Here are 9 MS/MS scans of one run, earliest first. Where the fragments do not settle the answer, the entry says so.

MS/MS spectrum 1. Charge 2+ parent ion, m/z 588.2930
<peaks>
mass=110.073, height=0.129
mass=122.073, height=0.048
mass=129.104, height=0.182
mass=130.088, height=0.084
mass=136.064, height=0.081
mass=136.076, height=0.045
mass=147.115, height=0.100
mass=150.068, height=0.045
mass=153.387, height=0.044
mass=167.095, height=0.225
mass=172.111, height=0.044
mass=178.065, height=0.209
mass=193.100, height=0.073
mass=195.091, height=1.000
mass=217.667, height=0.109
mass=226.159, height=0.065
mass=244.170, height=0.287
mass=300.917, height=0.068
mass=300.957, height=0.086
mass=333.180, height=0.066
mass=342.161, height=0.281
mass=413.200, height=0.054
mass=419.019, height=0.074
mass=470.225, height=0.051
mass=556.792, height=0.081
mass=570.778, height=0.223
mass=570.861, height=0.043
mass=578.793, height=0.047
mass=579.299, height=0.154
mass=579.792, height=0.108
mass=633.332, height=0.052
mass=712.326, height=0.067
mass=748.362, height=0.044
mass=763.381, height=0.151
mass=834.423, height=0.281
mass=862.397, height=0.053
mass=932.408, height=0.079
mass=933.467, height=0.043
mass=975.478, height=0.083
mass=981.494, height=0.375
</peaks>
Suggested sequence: QAINDNSVGEK via the M+1 peak, 50% or Q(deam)AINDNSVGEK, 40%
Observed mass: 1174.571 Da (M+1 peak)
Matched peaks, taking the likeliest candidate:
147.115 y1
333.180 y3
633.332 y6
748.362 y7
862.397 y8
975.478 y9
129.104 y1-H2O
130.088 y1-NH3
172.111 a2
578.793 precursor-H2O^2
579.299 precursor-H2O^2 isotope

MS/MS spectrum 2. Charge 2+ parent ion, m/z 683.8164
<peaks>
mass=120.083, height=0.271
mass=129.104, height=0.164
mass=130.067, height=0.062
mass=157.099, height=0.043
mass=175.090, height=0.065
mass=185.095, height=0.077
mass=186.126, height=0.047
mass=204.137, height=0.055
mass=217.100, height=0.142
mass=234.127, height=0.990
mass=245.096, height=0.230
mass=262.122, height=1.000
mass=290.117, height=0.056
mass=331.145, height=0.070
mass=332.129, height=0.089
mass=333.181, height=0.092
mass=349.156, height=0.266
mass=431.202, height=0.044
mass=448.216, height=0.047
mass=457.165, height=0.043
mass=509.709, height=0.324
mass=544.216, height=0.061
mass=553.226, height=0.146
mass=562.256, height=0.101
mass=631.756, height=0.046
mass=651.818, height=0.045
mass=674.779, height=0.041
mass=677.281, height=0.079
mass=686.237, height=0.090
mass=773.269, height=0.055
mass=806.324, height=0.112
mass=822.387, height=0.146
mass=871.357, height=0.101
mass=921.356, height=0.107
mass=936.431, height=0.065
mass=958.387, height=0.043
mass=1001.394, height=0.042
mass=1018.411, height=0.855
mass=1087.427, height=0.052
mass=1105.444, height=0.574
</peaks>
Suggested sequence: PSVM(ox)NPNYASDR, 85% or something unlisted, 15%
Molecular formula: C56H87N17O21S | Observed mass: 1365.618 Da
Matched peaks:
822.387 y7
936.431 y8
185.095 b2
431.202 b4
157.099 a2
651.818 precursor-CH4SO^2

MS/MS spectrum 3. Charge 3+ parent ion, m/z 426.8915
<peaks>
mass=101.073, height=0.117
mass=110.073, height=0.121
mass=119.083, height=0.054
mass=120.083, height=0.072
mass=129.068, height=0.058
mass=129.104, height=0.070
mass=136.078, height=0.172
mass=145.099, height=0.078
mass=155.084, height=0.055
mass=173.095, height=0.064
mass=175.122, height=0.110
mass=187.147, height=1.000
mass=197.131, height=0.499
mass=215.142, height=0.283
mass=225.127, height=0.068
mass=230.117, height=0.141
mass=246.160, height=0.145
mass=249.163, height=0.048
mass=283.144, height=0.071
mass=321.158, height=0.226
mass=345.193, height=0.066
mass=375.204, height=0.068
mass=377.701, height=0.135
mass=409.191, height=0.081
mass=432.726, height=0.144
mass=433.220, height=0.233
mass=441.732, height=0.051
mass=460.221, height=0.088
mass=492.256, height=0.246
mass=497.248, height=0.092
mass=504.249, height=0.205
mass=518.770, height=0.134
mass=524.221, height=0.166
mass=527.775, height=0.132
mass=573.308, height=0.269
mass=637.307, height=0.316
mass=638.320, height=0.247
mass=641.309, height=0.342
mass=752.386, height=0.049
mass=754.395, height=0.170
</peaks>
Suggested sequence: (pyro)-ELATQIHEEAR, 70% or something unlisted, 30%
Observed mass: 1277.653 Da
Matched peaks:
175.122 y1
246.160 y2
375.204 y3
504.249 y4
641.309 y5
321.158 y5^2
754.395 y6
377.701 y6^2
441.732 y7^2
492.256 y8^2
527.775 y9^2
225.127 b2
432.726 y7-H2O^2
433.220 y7-NH3^2
518.770 y9-H2O^2
197.131 a2
145.099 internal AT-CO
155.084 internal AT-H2O
173.095 internal AT
230.117 internal TQ
101.073 imm. Q
110.073 imm. H

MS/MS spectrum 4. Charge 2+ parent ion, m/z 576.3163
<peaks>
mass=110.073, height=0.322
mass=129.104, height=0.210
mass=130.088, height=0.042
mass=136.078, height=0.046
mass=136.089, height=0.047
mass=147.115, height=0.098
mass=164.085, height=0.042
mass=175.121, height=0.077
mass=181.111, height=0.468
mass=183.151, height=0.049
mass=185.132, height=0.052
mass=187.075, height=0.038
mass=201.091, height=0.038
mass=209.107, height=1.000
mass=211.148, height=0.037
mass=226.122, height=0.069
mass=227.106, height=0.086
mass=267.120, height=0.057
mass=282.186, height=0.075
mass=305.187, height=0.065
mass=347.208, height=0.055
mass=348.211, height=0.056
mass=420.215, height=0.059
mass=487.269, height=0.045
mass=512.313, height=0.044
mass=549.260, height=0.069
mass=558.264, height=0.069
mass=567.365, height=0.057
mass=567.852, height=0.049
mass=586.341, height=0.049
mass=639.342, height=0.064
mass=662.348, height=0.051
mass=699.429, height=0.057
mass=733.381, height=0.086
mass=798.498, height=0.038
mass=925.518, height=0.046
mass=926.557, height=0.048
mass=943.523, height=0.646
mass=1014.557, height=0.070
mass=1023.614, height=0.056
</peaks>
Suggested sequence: HAPIAIEDGTK, 99%
Molecular formula: C50H82N14O17 | Organism: Brochothrix thermosphacta | Observed mass: 1150.618 Da
Matched peaks:
147.115 y1
305.187 y3
420.215 y4
549.260 y5
662.348 y6
733.381 y7
943.523 y9
1014.557 y10
209.107 b2
129.104 y1-H2O
130.088 y1-NH3
925.518 y9-H2O
181.111 a2
183.151 internal PI-CO
185.132 internal IA
211.148 internal PI
282.186 internal API
639.342 internal PIAIED
110.073 imm. H

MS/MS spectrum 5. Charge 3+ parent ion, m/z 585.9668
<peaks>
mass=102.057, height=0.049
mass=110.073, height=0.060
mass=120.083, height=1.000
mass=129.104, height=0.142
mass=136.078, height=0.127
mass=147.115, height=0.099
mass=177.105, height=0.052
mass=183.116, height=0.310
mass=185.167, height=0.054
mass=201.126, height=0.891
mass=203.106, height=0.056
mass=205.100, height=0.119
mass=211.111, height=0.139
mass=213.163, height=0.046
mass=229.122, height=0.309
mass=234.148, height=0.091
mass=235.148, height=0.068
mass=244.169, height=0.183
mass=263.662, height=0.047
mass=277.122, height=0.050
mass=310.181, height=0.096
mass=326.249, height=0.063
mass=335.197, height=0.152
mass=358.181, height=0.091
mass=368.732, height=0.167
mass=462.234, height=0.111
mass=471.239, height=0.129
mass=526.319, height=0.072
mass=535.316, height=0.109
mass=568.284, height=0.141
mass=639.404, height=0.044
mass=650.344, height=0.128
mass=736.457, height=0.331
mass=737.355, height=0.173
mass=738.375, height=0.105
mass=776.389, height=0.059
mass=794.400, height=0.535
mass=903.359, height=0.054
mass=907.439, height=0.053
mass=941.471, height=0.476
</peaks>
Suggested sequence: TEH(ox)YSEGTVPLHTLR, 35% or something unlisted, 65%
Observed mass: 1754.879 Da
Matched peaks:
526.319 y4
263.662 y4^2
639.404 y5
736.457 y6
368.732 y6^2
903.359 b8-H2O
203.106 a2
102.057 imm. E
110.073 imm. H
136.078 imm. Y

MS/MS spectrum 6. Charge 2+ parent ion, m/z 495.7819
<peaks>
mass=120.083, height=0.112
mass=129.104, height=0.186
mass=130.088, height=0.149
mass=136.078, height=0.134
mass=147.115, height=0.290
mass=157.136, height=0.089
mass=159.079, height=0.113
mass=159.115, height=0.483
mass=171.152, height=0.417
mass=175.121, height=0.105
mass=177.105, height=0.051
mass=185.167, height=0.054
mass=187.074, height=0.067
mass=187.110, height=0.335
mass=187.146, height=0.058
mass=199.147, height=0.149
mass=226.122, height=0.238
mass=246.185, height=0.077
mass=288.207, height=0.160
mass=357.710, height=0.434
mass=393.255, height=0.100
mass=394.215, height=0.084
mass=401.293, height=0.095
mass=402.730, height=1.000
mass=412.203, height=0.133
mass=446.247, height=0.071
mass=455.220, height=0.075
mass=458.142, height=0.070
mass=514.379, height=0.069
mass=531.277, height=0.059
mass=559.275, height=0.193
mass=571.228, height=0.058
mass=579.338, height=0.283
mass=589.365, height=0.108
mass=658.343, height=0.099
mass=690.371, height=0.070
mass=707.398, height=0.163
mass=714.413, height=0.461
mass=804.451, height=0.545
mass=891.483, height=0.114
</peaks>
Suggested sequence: VSPQWFVK, 99%
Molecular formula: C49H71N11O11 | Organism: Brochothrix thermosphacta | Observed mass: 989.549 Da
Matched peaks:
147.115 y1
246.185 y2
393.255 y3
579.338 y4
707.398 y5
804.451 y6
402.730 y6^2
891.483 y7
446.247 y7^2
187.110 b2
129.104 y1-H2O
130.088 y1-NH3
690.371 y5-NH3
394.215 b4-H2O
159.115 a2
226.122 internal PQ
412.203 internal PQW
559.275 internal PQWF
658.343 internal PQWFV
120.083 imm. F

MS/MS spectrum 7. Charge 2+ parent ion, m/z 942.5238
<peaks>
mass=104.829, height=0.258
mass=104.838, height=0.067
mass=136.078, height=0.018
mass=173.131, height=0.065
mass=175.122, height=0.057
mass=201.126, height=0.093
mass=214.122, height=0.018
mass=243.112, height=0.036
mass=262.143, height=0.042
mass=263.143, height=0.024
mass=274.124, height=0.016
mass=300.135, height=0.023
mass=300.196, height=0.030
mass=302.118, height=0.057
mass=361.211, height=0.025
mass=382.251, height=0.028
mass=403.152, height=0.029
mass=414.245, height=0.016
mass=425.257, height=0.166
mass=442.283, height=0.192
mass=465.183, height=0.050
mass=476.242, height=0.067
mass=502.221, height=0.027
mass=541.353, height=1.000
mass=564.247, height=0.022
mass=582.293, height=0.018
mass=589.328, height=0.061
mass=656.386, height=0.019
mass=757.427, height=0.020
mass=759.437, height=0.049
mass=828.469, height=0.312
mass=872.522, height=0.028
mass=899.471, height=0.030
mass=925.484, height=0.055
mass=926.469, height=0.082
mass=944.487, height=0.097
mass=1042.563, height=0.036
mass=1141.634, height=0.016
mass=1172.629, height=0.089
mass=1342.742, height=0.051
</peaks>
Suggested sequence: SLVNQGIGNELGIIDVDK, 99%
Molecular formula: C81H138N22O29 | Organism: Brochothrix thermosphacta | Observed mass: 1883.033 Da
Matched peaks:
262.143 y2
361.211 y3
476.242 y4
589.328 y5
759.437 y7
872.522 y8
1172.629 y11
1342.742 y13
201.126 b2
300.196 b3
414.245 b4
582.293 b6-NH3
173.131 a2

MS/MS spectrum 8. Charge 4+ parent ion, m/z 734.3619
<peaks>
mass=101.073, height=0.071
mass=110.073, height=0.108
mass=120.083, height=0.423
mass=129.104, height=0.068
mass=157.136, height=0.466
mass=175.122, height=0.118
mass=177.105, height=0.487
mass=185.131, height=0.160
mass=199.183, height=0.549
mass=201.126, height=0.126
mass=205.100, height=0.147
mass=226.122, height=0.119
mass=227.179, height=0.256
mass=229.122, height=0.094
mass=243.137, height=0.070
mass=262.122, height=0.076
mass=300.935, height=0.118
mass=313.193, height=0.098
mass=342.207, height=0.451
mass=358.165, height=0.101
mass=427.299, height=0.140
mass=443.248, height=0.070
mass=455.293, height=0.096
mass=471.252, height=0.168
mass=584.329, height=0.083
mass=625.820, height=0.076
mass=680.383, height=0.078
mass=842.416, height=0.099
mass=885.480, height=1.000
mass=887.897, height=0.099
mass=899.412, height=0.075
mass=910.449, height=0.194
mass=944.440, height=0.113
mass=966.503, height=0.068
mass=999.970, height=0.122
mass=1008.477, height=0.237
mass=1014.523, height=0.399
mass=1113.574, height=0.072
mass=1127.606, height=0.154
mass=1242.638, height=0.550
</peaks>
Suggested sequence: GFGFIEREN(deam)GDDVFVHFSAIQSEGFK via the M+1 peak, 45% or GFGFIERENGDDVFVHFSAIQSEGFK via the M+2 peak, 15% or something unlisted, 40%
Observed mass: 2933.418 Da (M+1 peak)
Matched peaks, taking the likeliest candidate:
966.503 y9
1113.574 y10
625.820 y11^2
842.416 y22^3
910.449 y24^3
205.100 b2
262.122 b3
129.104 y1-H2O
177.105 a2
313.193 internal AIQ
101.073 imm. Q
110.073 imm. H
120.083 imm. F

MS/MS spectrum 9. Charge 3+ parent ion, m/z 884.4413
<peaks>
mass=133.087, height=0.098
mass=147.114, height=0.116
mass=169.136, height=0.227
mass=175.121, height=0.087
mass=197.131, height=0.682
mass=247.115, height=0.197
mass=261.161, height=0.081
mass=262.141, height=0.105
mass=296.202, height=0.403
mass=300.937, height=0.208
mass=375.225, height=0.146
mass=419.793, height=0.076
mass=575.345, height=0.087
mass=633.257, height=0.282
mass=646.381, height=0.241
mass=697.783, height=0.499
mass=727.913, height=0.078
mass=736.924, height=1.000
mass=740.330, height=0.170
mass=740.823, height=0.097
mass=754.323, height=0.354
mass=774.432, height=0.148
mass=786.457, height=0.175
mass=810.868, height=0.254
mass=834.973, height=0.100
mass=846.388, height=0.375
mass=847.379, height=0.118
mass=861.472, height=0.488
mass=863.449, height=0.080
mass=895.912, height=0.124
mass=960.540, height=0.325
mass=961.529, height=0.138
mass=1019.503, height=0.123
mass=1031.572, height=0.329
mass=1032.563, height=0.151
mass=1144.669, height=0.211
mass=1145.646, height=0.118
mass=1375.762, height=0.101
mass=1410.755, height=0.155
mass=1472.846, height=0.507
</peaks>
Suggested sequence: IENQEGVDNIDEILAVSQGLMVAR with a calcium ion in place of two protons (+37.947 Da) (unlocalised), 40% or something unlisted, 60%
Observed mass: 2650.302 Da
Matched peaks:
175.121 y1
646.381 y6
774.432 y7
861.472 y8
960.540 y9
1031.572 y10
1144.669 y11
1019.503 y19^2

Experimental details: The sample: material: bacterial cells; medium: meat simulation medium; time: exponential growth phase. Enzyme: trypsin. Measured on Q Exactive HF-X (HCD).